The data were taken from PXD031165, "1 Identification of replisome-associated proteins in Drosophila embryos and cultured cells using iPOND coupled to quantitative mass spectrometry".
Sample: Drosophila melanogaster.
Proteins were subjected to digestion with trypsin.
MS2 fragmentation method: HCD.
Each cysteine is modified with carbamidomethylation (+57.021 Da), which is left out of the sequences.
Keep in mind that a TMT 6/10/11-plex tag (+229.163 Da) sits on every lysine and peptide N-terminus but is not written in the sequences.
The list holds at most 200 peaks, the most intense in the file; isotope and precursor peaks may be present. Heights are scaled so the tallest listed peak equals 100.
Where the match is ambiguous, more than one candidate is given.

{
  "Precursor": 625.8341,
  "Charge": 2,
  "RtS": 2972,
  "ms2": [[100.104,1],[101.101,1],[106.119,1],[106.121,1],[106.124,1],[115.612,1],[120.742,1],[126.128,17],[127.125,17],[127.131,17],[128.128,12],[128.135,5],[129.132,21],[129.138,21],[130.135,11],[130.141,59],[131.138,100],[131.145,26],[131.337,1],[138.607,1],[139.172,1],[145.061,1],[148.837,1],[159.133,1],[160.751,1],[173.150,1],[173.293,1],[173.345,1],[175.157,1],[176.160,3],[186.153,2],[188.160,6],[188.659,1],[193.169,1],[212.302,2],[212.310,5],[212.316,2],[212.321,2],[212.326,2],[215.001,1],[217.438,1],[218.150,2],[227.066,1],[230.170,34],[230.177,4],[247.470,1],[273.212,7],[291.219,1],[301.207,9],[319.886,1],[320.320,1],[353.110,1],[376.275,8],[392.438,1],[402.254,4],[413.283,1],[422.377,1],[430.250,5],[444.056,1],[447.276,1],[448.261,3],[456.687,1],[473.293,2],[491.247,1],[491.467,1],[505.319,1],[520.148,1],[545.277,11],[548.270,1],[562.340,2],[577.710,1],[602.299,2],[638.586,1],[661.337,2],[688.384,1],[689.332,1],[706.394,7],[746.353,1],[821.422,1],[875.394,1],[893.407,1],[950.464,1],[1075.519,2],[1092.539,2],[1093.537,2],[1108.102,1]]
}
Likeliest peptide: AEN[Deamidated]GSGEK
Probability: 0.99
Modifications: deamidation on N3
Formula: C46[13C]8H89N11[15N]2O20
Theoretical neutral mass: 1249.6556 Da
Precursor mass error: -1.6 ppm
Matched intensity: 84%
Backbone bonds with an ion: 7 of 7
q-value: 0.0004
Species: Drosophila melanogaster
Measured neutral mass: 1249.654 Da
Assigned peaks: y1 = 376.275, y2 = 505.319, y3 = 562.340, y5 = 706.394, y6 = 821.422, y7 = 950.464, b1 = 301.207, b2 = 430.250, b3 = 545.277, b4 = 602.299, b5 = 689.332, b6 = 746.353, b7 = 875.394, y5-H2O = 688.384, a1 = 273.212, a2 = 402.254, a5 = 661.337, cleaved tag = 230.170, tag reporter = 126.128, tag reporter = 127.125, tag reporter = 127.131, tag reporter = 128.128, tag reporter = 128.135, tag reporter = 129.132, tag reporter = 129.138, tag reporter = 130.135, tag reporter = 130.141, tag reporter = 131.138, tag reporter = 131.145